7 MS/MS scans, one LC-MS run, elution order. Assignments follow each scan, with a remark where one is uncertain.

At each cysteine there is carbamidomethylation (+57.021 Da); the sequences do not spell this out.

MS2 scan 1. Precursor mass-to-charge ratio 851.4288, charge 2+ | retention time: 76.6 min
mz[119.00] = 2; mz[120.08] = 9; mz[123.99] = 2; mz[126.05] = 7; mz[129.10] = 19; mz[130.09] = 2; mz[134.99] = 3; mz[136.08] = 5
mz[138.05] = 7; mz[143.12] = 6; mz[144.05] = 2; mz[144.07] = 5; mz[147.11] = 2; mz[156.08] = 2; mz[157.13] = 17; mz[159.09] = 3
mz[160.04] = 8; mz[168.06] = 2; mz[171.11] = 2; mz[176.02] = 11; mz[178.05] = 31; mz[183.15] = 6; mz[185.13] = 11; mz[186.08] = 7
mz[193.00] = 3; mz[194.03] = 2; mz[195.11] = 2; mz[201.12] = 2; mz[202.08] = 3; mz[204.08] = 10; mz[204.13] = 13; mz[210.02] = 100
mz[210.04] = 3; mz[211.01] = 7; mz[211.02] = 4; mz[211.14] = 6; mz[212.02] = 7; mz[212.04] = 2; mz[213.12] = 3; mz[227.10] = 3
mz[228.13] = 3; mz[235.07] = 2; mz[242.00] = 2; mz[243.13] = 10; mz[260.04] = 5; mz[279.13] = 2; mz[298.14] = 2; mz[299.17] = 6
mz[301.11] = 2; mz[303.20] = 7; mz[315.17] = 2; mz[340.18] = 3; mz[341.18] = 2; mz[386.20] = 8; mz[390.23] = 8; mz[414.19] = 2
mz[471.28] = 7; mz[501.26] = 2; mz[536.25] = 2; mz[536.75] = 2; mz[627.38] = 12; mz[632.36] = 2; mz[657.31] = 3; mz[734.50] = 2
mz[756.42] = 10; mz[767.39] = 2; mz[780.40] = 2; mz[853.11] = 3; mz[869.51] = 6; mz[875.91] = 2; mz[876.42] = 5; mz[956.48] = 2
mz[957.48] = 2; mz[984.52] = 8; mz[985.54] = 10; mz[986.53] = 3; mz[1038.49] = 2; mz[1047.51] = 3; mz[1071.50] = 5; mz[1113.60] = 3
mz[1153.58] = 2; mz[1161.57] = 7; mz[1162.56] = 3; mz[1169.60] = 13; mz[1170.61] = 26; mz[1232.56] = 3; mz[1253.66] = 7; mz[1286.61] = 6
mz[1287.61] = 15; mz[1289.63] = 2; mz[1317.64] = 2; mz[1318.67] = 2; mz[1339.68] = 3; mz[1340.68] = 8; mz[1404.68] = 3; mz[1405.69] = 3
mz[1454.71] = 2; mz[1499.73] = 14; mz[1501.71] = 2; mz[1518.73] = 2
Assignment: ALNSM[Oxidation]GQDLERPLEL (0.99)
Mass error: +1.6 ppm | Backbone bonds with an ion: 9 of 14 | Protein match: Desmoglein-1 (DSG1, Q02413)
Peak identities: 471.28 (y4) | 627.38 (y5) | 756.42 (y6) | 869.51 (y7) | 984.52 (y8) | 1169.60 (y10) | 185.13 (b2) | 299.17 (b3) | 386.20 (b4) | 243.13 (y2-H2O) | 1339.68 (y12-CH4SO) | 1499.73 (y13-H2O) | 157.13 (a2)

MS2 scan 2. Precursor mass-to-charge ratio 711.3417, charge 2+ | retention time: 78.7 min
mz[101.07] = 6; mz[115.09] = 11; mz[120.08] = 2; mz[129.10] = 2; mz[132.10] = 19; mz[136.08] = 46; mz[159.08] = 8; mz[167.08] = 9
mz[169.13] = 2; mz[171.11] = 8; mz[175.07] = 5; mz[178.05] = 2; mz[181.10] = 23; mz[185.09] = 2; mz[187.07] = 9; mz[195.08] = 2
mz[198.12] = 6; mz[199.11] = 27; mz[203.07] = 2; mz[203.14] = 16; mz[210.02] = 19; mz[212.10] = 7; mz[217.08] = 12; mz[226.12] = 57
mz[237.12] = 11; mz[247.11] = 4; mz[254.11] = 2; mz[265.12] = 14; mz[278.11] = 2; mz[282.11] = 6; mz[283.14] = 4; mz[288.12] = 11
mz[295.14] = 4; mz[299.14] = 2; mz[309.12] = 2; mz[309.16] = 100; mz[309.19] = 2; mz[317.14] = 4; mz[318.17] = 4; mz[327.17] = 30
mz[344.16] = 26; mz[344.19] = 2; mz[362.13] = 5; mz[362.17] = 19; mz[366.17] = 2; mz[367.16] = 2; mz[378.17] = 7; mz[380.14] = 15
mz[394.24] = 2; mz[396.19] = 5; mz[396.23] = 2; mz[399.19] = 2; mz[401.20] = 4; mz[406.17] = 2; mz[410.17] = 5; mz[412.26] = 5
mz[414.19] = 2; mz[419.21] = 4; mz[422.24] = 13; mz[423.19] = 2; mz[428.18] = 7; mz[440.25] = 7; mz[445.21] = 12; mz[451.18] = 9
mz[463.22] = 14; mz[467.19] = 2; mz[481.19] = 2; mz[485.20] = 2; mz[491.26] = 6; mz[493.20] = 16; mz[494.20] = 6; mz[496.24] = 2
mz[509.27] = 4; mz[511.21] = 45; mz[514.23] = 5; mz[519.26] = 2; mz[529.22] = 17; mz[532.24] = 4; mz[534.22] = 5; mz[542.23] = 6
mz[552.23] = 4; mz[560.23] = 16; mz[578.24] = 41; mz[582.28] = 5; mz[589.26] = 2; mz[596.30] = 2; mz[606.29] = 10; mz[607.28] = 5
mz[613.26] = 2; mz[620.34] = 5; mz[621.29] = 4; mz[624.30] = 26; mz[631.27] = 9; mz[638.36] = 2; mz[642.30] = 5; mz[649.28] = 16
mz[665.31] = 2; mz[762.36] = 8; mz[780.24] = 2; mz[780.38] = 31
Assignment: DSPQTIPTYTDAL (0.99)
Mass error: -2.3 ppm | Backbone bonds with an ion: 8 of 12 | Protein match: Caspase-14 (CASP14, P31944)
Peak identities: 132.10 (y1) | 203.14 (y2) | 318.17 (y3) | 582.28 (y5) | 780.38 (y7) | 203.07 (b2) | 428.18 (b4) | 529.22 (b5) | 642.30 (b6) | 401.20 (y4-H2O) | 665.31 (y6-H2O) | 762.36 (y7-H2O) | 282.11 (b3-H2O) | 410.17 (b4-H2O) | 511.21 (b5-H2O) | 624.30 (b6-H2O) | 175.07 (a2) | 288.12 (int. TDA) | 309.16 (int. PQT-H2O) | 327.17 (int. PQT) | 344.16 (int. PTY-H2O) | 362.13 (int. YTD-H2O) | 362.17 (int. PTY) | 366.17 (int. TYT) | 380.14 (int. YTD) | 414.19 (int. SPQT) | 440.25 (int. PQTI) | 451.18 (int. YTDA) | 481.19 (int. TYTD) | 578.24 (int. PTYTD) | 649.28 (int. PTYTDA) | 101.07 (immonium Q) | 136.08 (immonium Y)

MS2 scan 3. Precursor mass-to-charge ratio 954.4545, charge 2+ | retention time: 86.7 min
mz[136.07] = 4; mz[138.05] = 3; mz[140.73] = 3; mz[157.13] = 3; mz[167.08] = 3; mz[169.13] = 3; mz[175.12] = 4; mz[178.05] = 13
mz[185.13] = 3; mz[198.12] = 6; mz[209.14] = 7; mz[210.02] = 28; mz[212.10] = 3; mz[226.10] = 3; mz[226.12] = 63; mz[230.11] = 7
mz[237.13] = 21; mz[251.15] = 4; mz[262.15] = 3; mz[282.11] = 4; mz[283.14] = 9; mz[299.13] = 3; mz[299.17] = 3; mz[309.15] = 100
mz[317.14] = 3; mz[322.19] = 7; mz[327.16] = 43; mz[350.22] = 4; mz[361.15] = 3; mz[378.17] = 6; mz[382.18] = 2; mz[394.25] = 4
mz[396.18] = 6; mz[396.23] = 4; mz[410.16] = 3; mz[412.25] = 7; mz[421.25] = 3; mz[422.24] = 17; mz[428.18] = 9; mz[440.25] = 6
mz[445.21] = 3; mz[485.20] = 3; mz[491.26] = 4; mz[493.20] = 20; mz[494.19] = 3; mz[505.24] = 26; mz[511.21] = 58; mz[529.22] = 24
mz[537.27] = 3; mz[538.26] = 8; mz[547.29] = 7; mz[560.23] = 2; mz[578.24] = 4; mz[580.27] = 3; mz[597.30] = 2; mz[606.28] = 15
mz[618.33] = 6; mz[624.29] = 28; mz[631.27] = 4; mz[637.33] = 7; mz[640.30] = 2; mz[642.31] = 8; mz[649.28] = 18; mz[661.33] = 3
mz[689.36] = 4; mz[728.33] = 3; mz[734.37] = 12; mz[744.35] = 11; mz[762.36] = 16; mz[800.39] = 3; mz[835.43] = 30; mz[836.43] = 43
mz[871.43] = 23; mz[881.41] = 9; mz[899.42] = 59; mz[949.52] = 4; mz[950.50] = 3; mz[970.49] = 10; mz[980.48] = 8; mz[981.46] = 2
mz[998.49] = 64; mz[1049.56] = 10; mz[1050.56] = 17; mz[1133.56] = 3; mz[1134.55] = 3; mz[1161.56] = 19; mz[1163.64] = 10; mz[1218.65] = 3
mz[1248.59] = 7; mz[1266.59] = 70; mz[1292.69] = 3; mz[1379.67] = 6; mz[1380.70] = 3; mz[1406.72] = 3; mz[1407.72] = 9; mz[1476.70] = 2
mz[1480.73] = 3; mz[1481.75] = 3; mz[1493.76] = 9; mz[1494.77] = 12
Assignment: DSPQTIPTYTDALHVYS (0.90)
Mass error: -0.2 ppm | Backbone bonds with an ion: 6 of 16 | Protein match: Caspase-14 (CASP14, P31944)
Peak identities: 505.24 (y4) | 618.33 (y5) | 689.36 (y6) | 1266.59 (y11) | 1379.67 (y12) | 1480.73 (y13) | 428.18 (b4) | 529.22 (b5) | 642.31 (b6) | 1248.59 (y11-H2O) | 282.11 (b3-H2O) | 410.16 (b4-H2O) | 511.21 (b5-H2O) | 624.29 (b6-H2O) | 309.15 (int. PQT-H2O) | 322.19 (int. ALH) | 327.16 (int. PQT) | 350.22 (int. LHV) | 421.25 (int. ALHV) | 440.25 (int. PQTI) | 578.24 (int. PTYTD) | 649.28 (int. PTYTDA) | 136.07 (immonium Y)

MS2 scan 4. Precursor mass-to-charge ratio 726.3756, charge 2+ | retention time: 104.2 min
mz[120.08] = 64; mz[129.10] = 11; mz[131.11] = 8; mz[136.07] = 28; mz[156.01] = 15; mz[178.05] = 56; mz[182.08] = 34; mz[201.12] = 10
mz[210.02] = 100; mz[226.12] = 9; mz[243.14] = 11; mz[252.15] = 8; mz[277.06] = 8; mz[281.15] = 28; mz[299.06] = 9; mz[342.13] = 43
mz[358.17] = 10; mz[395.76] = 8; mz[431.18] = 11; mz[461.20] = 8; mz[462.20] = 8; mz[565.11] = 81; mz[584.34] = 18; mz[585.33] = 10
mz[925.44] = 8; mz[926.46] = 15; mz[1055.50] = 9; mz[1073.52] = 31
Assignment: NKDLLPEDFVVY (0.85)
Mass error: +1.5 ppm | Backbone bonds with an ion: 5 of 11 | Protein match: Disintegrin and metalloproteinase domain-containing protein 9 (ADAM9, Q13443)
Peak identities: 182.08 (y1) | 281.15 (y2) | 243.14 (b2) | 358.17 (b3) | 584.34 (b5) | 226.12 (b2-NH3) | 1055.50 (b9-NH3) | 342.13 (int. PED) | 120.08 (immonium F) | 136.07 (immonium Y)

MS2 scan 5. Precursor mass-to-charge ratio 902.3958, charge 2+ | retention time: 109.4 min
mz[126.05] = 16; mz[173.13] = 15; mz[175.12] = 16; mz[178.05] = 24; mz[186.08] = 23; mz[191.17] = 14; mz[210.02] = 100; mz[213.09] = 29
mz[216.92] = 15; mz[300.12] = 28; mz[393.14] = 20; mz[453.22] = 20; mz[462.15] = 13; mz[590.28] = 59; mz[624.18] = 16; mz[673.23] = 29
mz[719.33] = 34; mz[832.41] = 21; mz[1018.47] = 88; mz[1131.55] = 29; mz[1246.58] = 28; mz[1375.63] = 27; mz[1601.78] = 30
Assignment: [Delta:H(2)C(2)]-EGSEEDLDALEHMFR (0.90)
Mass error: -0.6 ppm | Backbone bonds with an ion: 10 of 14 | Protein match: Caspase-14 (CASP14, P31944)
Peak identities: 175.12 (y1) | 590.28 (y4) | 719.33 (y5) | 832.41 (y6) | 1018.47 (y8) | 1131.55 (y9) | 1246.58 (y10) | 1375.63 (y11) | 213.09 (b2) | 300.12 (b3) | 673.23 (b6)

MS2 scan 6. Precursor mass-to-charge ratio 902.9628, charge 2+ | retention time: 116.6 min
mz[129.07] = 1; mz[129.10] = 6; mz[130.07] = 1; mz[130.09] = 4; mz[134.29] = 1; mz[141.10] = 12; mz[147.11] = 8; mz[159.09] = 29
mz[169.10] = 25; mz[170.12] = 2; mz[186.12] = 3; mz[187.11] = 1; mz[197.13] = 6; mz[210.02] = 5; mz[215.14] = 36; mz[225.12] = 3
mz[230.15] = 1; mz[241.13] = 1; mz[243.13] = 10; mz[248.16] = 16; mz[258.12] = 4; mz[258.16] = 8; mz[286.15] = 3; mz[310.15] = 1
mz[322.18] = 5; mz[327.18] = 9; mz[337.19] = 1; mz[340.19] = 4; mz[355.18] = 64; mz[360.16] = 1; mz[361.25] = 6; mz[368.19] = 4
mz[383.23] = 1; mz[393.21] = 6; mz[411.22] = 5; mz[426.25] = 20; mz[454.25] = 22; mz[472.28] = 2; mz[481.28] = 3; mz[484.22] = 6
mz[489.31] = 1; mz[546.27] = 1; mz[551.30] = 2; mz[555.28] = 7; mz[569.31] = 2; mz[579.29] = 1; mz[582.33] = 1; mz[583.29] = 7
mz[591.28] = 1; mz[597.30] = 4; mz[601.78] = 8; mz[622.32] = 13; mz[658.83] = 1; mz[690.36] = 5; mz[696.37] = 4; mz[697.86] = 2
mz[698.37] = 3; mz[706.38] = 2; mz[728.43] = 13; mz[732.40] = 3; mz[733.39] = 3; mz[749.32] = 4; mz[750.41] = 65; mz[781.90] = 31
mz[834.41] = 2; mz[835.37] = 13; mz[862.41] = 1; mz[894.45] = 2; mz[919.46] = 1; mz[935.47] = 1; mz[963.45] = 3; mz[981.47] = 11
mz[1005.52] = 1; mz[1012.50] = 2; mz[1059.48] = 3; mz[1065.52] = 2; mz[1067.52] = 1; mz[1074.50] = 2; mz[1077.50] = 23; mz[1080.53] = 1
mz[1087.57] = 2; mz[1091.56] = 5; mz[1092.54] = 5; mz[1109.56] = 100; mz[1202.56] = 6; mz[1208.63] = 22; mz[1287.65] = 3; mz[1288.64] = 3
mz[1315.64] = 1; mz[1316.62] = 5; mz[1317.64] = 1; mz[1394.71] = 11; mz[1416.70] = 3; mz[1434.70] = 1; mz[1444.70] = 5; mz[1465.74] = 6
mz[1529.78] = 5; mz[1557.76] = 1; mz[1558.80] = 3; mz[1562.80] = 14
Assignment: EIPAWVPFDPAAQITK with a sodium ion in place of a proton (+21.982 Da); the site is not settled (0.90)
Protein match: Zinc-alpha-2-glycoprotein (AZGP1, P25311)
Peak identities: 147.11 (y1) | 248.16 (y2) | 361.25 (y3) | 489.31 (y4) | 728.43 (y7) | 1012.50 (y9) | 1109.56 (y10) | 555.28 (y10²⁺) | 1208.63 (y11) | 1394.71 (y12) | 697.86 (y12²⁺) | 1465.74 (y13) | 1562.80 (y14) | 781.90 (y14²⁺) | 243.13 (b2) | 340.19 (b3) | 411.22 (b4) | 597.30 (b5) | 696.37 (b6) | 1077.50 (b9) | 1316.62 (b12) | 1557.76 (b14) | 129.10 (y1-H2O) | 130.09 (y1-NH3) | 230.15 (y2-H2O) | 472.28 (y4-NH3) | 1091.56 (y10-H2O) | 1092.54 (y10-NH3) | 225.12 (b2-H2O) | 322.18 (b3-H2O) | 393.21 (b4-H2O) | 579.29 (b5-H2O) | 1059.48 (b9-H2O) | 215.14 (a2) | 383.23 (a4) | 569.31 (a5) | 1288.64 (a12) | 1529.78 (a14) | 894.45 (p-NH3²⁺) | 141.10 (int. PA-CO) | 169.10 (int. PA) | 197.13 (int. VP) | 258.12 (int. AW) | 258.16 (int. WV-CO) | 286.15 (int. WV) | 355.18 (int. PAW) | 368.19 (int. PAAQ) | 454.25 (int. PAWV) | 481.28 (int. PAAQI) | 551.30 (int. PAWVP) | 698.37 (int. PAWVPF) | 159.09 (immonium W)

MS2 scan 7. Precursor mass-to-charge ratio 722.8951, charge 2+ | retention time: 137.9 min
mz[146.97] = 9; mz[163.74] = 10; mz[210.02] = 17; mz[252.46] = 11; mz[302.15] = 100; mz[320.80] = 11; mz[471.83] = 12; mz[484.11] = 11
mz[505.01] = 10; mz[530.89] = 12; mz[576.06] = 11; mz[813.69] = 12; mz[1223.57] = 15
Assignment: VTASGFPVILSAPW (0.60)
Peak identities: 302.15 (y2)

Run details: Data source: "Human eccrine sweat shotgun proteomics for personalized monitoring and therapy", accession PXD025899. Source organism: Homo sapiens. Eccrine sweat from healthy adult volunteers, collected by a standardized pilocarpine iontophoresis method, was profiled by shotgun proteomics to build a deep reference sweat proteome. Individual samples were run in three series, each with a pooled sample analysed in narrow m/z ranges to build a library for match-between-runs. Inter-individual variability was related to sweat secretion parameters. Recorded for this sample: run type: pooled QC. Proteins were cut into peptides with trypsin. The measurements used Q Exactive Plus as the mass spectrometer and HCD for fragmentation.